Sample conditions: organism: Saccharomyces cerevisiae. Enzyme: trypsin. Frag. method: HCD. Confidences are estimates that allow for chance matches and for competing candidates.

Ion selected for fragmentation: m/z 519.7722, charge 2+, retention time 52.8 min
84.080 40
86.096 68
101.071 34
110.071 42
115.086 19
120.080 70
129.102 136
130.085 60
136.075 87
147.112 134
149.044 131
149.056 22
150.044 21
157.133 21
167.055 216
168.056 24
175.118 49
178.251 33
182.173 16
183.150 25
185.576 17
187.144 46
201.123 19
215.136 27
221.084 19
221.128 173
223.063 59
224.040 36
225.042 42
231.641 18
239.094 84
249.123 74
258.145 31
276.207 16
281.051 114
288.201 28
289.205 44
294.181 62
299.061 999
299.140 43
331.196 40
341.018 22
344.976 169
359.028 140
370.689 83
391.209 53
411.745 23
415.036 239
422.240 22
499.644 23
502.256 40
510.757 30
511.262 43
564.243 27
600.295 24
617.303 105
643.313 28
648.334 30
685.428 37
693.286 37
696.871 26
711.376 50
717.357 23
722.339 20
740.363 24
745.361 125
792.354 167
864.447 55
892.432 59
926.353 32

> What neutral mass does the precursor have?
With 1.00728 as the proton mass, (m/z − 1.00728) × 2 = 1037.530 Da.

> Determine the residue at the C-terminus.
K, that is, lysine.

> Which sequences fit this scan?
RAYPEQFK
Chance of being right: 0.90
Next best: none

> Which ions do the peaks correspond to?
y1 +K (147.11), y2 +F (294.18), y3 +Q (422.24), y5 +PE (648.33), b3 +RAY (391.21), b5 +PE (617.30), b6 +Q (745.36), b7 +F (892.43), y1-H2O (129.10), y1-NH3 (130.09), precursor-NH3 2+ (511.26), imm. K-NH3 (84.08), imm. Q (101.07), imm. F (120.08), imm. Y (136.08)

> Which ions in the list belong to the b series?
b3, b5, b6 and b7.

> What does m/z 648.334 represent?
Peak at m/z 648.334, assigned y5: the last 5 residues (PEQFK), charge 1+.

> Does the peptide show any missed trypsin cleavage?
The number of missed sites is 1: after R1.